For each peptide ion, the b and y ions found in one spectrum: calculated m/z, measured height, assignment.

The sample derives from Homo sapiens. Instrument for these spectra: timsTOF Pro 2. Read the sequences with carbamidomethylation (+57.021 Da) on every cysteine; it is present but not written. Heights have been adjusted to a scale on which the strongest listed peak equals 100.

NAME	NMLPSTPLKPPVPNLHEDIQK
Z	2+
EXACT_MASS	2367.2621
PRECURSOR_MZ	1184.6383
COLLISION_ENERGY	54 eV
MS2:
388.2554, Intensität 80 [y3]
644.3073, Intensität 100 [b6]
1176.6445, Intensität 64 [b11]
1275.7130, Intensität 53 [b12]
1386.7375, Intensität 89 [y12]
1514.8325, Intensität 88 [y13]

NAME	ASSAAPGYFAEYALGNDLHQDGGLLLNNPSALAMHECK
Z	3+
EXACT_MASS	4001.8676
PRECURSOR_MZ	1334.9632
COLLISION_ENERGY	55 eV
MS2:
307.1435, Intensität 73 [y2]
317.1456, Intensität 37 [b4]
388.1649, Intensität 17 [y6^2]
388.1827, Intensität 100 [b5]
436.1860, Intensität 53 [y3]
542.2569, Intensität 48 [b7]
704.2855, Intensität 51 [y5]
852.3887, Intensität 5 [b9]
888.4066, Intensität 45 [y7]
912.9584, Intensität 59 [y17^2]
923.4258, Intensität 21 [b10]
1034.5011, Intensität 32 [y19^2]
1052.4684, Intensität 40 [b11]
1143.5286, Intensität 29 [y10]
1286.5688, Intensität 29 [b13]
1371.6144, Intensität 10 [y12]
1430.6804, Intensität 18 [b28^2]

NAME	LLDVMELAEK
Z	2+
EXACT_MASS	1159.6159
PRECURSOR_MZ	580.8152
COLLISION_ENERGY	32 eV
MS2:
342.2024, Intensität 26 [b3]
347.1925, Intensität 24 [y3]
460.2766, Intensität 21 [y4]
589.3192, Intensität 15 [y5]
701.3538, Intensität 13 [b6]
720.3597, Intensität 15 [y6]
819.4280, Intensität 10 [y7]
934.4550, Intensität 100 [y8]
1047.5391, Intensität 20 [y9]

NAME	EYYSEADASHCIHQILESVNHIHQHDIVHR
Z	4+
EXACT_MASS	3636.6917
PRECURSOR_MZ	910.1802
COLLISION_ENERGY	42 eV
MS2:
411.2463, Intensität 35 [y3]
456.1765, Intensität 100 [b3]
521.2705, Intensität 53 [y8^2]
524.3303, Intensität 59 [y4]
639.3573, Intensität 70 [y5]
672.2512, Intensität 72 [b5]
776.4162, Intensität 53 [y6]
846.3414, Intensität 49 [b14^2]
904.4748, Intensität 19 [y7]
1038.0483, Intensität 33 [y17^2]
1041.5337, Intensität 67 [y8]
1355.1805, Intensität 46 [y22^2]

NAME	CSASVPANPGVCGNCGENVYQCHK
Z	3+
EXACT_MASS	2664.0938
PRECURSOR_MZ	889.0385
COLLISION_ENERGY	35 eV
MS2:
319.1071, Intensität 32 [b3]
406.1391, Intensität 44 [b4]
505.2075, Intensität 74 [b5]
539.2427, Intensität 57 [y8^2]
602.2603, Intensität 24 [b6]
673.2974, Intensität 7 [b7]
704.7903, Intensität 22 [y11^2]
735.3243, Intensität 29 [y5]
787.3403, Intensität 24 [b8]
813.3163, Intensität 16 [y13^2]
834.3927, Intensität 23 [y6]
862.8505, Intensität 34 [y14^2]
939.8876, Intensität 100 [y16^2]
941.4146, Intensität 27 [b10]
948.4356, Intensität 31 [y7]
996.9091, Intensität 57 [y17^2]
1032.4276, Intensität 81 [y18^2]
1040.4829, Intensität 41 [b11]
1080.9541, Intensität 49 [y19^2]
1130.4883, Intensität 31 [y20^2]
1134.4996, Intensität 28 [y9]
1174.0043, Intensität 29 [y21^2]
1209.5228, Intensität 44 [y22^2]
1253.0388, Intensität 37 [y23^2]
1465.5947, Intensität 7 [y12]
1588.6301, Intensität 3 [b16]
1625.6254, Intensität 27 [y13]

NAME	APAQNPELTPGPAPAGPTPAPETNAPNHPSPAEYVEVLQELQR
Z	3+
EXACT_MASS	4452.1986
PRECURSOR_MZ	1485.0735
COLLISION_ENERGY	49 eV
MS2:
482.2358, Intensität 100 [b5]
545.3042, Intensität 55 [y4]
673.3628, Intensität 72 [y5]
821.4152, Intensität 74 [b8]
879.4570, Intensität 91 [y15^2]
885.5153, Intensität 77 [y7]
922.4629, Intensität 53 [b9]
1244.6270, Intensität 74 [b13]

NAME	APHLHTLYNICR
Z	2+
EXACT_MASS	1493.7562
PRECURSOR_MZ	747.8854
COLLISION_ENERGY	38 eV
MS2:
306.1561, Intensität 100 [b3]
419.2401, Intensität 29 [b4]
562.2766, Intensität 41 [y4]
657.3467, Intensität 39 [b6]
838.4240, Intensität 15 [y6]
933.4941, Intensität 29 [b8]
1047.5370, Intensität 40 [b9]
1076.5305, Intensität 36 [y8]
1189.6146, Intensität 30 [y9]
1326.6736, Intensität 34 [y10]

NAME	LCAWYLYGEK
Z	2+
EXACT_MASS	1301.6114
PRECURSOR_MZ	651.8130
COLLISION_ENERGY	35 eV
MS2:
274.1220, Intensität 40 [b2]
276.1554, Intensität 41 [y2]
333.1768, Intensität 57 [y3]
496.2402, Intensität 23 [y4]
609.3243, Intensität 35 [y5]
694.3018, Intensität 26 [b5]
772.3876, Intensität 16 [y6]
958.4669, Intensität 61 [y7]
1029.5040, Intensität 100 [y8]

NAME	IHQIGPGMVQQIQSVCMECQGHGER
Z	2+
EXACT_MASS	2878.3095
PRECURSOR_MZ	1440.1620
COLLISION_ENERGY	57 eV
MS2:
361.1830, Intensität 97 [y3]
492.2929, Intensität 6 [b4]
549.3143, Intensität 100 [b5]
683.3220, Intensität 65 [y6]
1263.4663, Intensität 57 [y10]

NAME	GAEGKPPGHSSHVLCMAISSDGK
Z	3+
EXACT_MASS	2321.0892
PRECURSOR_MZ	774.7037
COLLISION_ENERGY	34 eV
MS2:
493.2253, Intensität 91 [y5]
571.7705, Intensität 61 [b12^2]
621.3047, Intensität 92 [b13^2]
659.3181, Intensität 100 [y12^2]
677.3464, Intensität 87 [y7]
940.4431, Intensität 52 [y18^2]
968.4176, Intensität 82 [y9]
1081.5016, Intensität 42 [y10]